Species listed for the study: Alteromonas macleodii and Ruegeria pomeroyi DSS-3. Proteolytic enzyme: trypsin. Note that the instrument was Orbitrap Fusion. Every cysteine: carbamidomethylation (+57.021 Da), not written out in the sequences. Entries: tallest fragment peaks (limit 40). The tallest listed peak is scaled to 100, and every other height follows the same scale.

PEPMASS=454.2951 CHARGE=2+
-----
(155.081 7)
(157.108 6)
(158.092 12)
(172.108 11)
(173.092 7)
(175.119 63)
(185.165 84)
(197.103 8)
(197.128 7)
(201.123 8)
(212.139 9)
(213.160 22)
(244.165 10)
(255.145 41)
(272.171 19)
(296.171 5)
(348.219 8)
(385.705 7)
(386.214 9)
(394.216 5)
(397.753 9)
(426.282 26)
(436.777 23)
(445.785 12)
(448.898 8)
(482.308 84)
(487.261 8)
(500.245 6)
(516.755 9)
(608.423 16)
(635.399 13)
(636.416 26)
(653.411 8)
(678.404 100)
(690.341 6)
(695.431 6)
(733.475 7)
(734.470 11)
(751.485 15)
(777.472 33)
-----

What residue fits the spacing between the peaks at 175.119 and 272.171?
A gap of 97.052 fits proline (P), residue mass 97.053.

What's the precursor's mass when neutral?
906.576 Da; that is (m/z − 1.00728) times 2.

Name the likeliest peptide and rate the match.
LVGRPLPR
Est. probability: 0.99

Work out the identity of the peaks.
y6-NH3+	678.404
a2+	185.165
y4+	482.308
y1+	175.119
y2-NH3+	255.145
y7-NH3+	777.472
b4+	426.282
b6+	636.416
b2+	213.160
y2+	272.171
a6+	608.423
p-NH3++	445.785
y1-NH3+	158.092
y7++	397.753
y6++	348.219
b7+	733.475
y6+	695.431
y1-H2O+	157.108